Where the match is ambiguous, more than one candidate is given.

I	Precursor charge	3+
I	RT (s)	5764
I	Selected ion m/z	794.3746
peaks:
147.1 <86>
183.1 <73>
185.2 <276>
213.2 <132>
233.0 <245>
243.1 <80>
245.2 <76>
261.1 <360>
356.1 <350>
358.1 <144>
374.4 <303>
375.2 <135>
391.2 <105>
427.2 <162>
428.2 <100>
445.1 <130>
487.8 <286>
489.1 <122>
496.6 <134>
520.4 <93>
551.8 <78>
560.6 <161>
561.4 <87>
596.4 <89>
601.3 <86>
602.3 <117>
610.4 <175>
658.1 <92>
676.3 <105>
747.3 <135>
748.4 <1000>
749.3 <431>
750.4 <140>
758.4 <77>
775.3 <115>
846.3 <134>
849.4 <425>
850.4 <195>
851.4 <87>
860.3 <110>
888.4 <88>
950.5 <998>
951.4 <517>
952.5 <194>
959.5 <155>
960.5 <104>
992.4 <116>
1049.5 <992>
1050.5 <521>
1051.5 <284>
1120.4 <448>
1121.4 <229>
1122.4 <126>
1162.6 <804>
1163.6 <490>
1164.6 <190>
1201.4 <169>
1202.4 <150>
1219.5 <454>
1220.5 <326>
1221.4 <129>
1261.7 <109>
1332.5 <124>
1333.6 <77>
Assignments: y1 = 147.1 | y3 = 391.2 | y4 = 520.4 | y6 = 748.4 | y7 = 849.4 | y8 = 950.5 | y9 = 1049.5 | y10 = 1162.6 | y11 = 1261.7 | y13++ = 747.3 | b11 = 992.4 | b11++ = 496.6 | b12 = 1120.4 | b12++ = 560.6 | b13 = 1219.5 | b13++ = 610.4 | b14 = 1332.5 | y2-NH3 = 243.1 | b11-H2O++ = 487.8 | b12-H2O++ = 551.8 | b13-H2O = 1201.4 | b13-H2O++ = 601.3 | y7 isotope = 850.4 | y8 isotope = 951.4 | y9 isotope = 1050.5 | b12 isotope = 1121.4 | y10 isotope = 1163.6 | b13-H2O isotope = 1202.4 | b13 isotope = 1220.5 | b14 isotope = 1333.6
Rank 1: EM[+15.9949]LAGCGAGT[-18.0106]CQVIVTTPMEMLK, 0.60; E[-18.0106]M[+15.9949]LAGCGAGTCQVIVTTPMEMLK, 0.25
Too few site-determining ions to place the modification firmly.
From protein: Mitochondrial glutamate carrier 1 (Slc25a22, Q9D6M3)
Location: 106-128
Protein's organism: Mus musculus
Observed mass: 2380.102 Da

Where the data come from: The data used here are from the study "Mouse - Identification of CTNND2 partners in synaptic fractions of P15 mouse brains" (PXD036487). The sample was obtained from Mus musculus. Conditions of this sample: strain: Swiss; material: brain synaptic membrane fraction; time: postnatal day 15. Proteolytic enzyme: trypsin. Tandem mass spectra were obtained on Orbitrap Fusion by means of HCD fragmentation. Fragment m/z values are accurate only to about 0.5.